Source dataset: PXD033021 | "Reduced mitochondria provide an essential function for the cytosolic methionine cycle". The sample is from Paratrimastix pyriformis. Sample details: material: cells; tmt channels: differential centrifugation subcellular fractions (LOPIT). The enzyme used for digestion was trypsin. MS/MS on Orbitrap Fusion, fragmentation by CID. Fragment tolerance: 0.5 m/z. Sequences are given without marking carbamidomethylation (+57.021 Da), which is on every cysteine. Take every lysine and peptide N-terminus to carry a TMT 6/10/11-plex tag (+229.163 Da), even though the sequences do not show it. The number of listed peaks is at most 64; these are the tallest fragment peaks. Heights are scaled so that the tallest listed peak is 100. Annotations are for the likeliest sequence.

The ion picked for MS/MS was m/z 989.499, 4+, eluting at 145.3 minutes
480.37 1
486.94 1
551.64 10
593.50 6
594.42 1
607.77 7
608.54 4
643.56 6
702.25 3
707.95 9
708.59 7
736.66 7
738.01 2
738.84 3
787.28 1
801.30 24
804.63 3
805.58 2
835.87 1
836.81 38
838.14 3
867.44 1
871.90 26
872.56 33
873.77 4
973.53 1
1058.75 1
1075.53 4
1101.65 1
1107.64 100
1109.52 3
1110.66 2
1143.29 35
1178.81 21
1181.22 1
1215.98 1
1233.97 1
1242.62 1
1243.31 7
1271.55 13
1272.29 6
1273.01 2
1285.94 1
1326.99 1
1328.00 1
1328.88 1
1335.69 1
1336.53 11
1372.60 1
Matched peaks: y23++ at 1271.55 | b3 at 593.50 | b5 at 804.63 | b8++ at 551.64 | b9++ at 607.77 | b10++ at 643.56 | b11++ at 707.95 | b12++ at 736.66 | b13++ at 801.30 | b14++ at 836.81 | b15++ at 871.90 | b3 isotope at 594.42 | b5 isotope at 805.58
Proposed peptide: HLLPNPAELAEGEAAPM[Oxidation]PLFVADHAFEFGTQYAR (highly likely, 90%)
Modifications: oxidation on M17; Elemental formula: C178[13C]4H269N44[15N]O52S; Calculated mass: 3953.9613 Da; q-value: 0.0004; Species: Paratrimastix pyriformis; Observed mass: 3953.967 Da